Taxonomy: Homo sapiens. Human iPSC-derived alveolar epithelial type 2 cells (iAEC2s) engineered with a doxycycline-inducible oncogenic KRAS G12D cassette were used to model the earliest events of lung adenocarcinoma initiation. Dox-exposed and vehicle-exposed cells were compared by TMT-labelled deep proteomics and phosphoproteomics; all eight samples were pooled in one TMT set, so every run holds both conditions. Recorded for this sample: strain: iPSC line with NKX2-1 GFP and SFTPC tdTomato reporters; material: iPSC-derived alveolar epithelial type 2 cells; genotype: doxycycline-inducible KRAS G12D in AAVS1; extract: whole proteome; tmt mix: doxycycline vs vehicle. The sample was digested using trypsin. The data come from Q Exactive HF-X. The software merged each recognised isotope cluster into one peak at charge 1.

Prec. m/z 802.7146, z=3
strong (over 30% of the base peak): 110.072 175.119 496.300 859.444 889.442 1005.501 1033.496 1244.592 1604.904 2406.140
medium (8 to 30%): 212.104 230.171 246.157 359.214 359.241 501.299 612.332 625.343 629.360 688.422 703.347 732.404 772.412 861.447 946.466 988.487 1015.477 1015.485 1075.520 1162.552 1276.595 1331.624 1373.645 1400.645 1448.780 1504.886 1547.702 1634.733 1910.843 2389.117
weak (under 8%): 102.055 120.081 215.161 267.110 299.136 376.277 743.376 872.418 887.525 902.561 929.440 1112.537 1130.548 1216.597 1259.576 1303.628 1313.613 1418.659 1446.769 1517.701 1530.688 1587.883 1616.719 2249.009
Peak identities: 102.055 -> imm E | 110.072 -> imm H | 120.081 -> imm F | 175.119 -> y1 | 212.104 -> int(PN) | 230.171 -> tag ion | 246.157 -> y2 | 267.110 -> int(EH) | 299.136 -> int(SPN) | 359.241 -> y3 | 496.300 -> y4 | 501.299 -> b2 | 612.332 -> b3-NH3 | 625.343 -> y5 | 629.360 -> b3 | 743.376 -> b4-NH3 | 772.412 -> y6 | 859.444 -> y7 | 861.447 -> a5 | 872.418 -> b5-NH3 | 889.442 -> b5 | 929.440 -> b6-NH3 | 946.466 -> b6 | 988.487 -> y8 | 1005.501 -> a7 | 1015.485 -> b7-H2O | 1033.496 -> b7 | 1075.520 -> y9 | 1112.537 -> b8-H2O | 1130.548 -> b8 | 1162.552 -> y10 | 1216.597 -> a9 | 1244.592 -> b9 | 1259.576 -> y11-NH3 | 1276.595 -> y11 | 1303.628 -> a10 | 1313.613 -> b10-H2O | 1331.624 -> b10 | 1373.645 -> y12 | 1400.645 -> b11-H2O | 1418.659 -> b11 | 1517.701 -> y14 | 1547.702 -> b12 | 1616.719 -> b13-H2O | 1634.733 -> b13 | 1910.843 -> b15 | 2406.140 -> precursor
Rank 1: [TMT6plex]-RDQMEGSPNSSESFEHIAR
ID confidence: almost certain
Precursor error: -0.5 ppm; Matched intensity: 74%; Cleavages seen: 16 of 18; Protein match: Protein PRRC2C (PRRC2C, Q9Y520); Location: 773-791; Precursor neutral mass: 2405.122 Da